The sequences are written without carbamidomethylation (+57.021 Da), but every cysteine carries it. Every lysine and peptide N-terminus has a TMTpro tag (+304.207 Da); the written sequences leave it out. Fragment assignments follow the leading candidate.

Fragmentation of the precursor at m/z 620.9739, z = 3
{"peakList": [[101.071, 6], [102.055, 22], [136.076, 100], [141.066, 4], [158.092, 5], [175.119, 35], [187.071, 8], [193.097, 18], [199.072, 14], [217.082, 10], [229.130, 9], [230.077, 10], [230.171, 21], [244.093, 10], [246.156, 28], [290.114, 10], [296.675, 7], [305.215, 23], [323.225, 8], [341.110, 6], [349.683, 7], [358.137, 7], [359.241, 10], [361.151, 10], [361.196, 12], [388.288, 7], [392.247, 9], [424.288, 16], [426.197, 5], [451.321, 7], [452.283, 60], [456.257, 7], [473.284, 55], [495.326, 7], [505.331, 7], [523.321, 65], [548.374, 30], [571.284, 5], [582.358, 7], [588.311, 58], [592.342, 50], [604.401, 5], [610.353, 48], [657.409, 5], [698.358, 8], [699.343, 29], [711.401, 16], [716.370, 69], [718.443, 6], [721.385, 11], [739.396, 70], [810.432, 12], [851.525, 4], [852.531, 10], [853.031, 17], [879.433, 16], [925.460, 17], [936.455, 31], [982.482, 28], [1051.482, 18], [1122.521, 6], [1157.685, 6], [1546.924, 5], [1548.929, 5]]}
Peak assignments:
175.12	y1
246.16	y2
359.24	y3
473.28	y4
588.31	y5
716.37	y6
879.43	y7
936.46	y8
1051.48	y9
1122.52	y10
452.28	b1
523.32	b2
610.35	b3
739.40	b4
810.43	b5
925.46	b6
982.48	b7
158.09	y1-NH3
229.13	y2-NH3
456.26	y4-NH3
571.28	y5-NH3
698.36	y6-H2O
699.34	y6-NH3
349.68	y6-H2O 2+
592.34	b3-H2O
721.39	b4-H2O
424.29	a1
495.33	a2
582.36	a3
711.40	a4
187.07	int. AN(+0.98)
199.07	int. SE-H2O
217.08	int. SE
230.08	int. DN
244.09	int. QD
358.14	int. QDN
101.07	imm Q
102.06	imm E
136.08	imm Y
305.22	cleaved tag
Peptide matches: {"FASEAN(+0.98)GYQDNIAR": "near certain"}
Mods: deamidation on N6; Chemical formula: C74[13C]7H122N20[15N]2O28; Calculated mass: 1859.8974 Da; Error: +1.3 ppm; Bond coverage: 13 of 13; Taxon: Mus musculus; Observed mass: 1859.900 Da; Order not shown by the fragments: none

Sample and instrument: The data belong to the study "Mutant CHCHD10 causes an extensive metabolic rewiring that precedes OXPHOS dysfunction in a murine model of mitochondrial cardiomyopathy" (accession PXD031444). Organism of origin: Mus musculus. Experimental condition: material: heart. Proteins were subjected to digestion with trypsin. Tandem mass spectra were obtained on Orbitrap Fusion Lumos by means of HCD fragmentation.